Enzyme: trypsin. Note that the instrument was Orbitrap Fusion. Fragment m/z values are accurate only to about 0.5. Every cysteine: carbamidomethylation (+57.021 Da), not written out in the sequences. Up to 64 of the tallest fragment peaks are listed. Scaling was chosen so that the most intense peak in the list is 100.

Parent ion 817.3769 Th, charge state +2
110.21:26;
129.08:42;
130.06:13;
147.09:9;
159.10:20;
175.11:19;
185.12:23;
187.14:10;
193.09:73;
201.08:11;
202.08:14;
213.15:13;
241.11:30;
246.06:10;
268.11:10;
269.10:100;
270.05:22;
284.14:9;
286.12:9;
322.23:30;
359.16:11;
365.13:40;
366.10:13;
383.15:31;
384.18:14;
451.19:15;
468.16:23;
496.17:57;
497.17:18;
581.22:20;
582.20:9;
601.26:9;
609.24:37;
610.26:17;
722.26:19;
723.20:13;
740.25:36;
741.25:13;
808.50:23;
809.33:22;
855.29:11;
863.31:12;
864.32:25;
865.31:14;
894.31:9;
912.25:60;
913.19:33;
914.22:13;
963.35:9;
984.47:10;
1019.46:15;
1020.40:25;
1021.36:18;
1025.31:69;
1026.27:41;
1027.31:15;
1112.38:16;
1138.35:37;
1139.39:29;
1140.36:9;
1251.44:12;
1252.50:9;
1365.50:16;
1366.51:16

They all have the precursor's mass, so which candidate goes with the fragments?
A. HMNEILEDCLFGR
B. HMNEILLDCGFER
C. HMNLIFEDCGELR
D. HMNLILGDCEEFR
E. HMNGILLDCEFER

Option D: HMNLILGDCEEFR. Matched fragment ions of the b and y series: 6 for A, 6 for B, 10 for C, 16 for D and 9 for E.

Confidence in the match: 0.99
Labelled peaks: y1 at 175.11, a2 at 241.11, b2 at 269.10, y2 at 322.23, b3-H2O at 365.13, b3 at 383.15, y3 at 451.19, a4 at 468.16, b4 at 496.17, b4 iso1 at 497.17, a5 at 581.22, b5 at 609.24, b5 iso1 at 610.26, b6 or y5-H2O at 722.26, y5 at 740.25, y5 iso1 at 741.25, prec-H2O++ at 808.50, y6 at 855.29, b8 at 894.31, y7 at 912.25, y7 iso1 at 913.19, y8 at 1025.31, y8 iso1 at 1026.27, y9 at 1138.35, y9 iso1 at 1139.39, y10 at 1251.44, y10 iso1 at 1252.50, y11 at 1365.50, y11 iso1 at 1366.51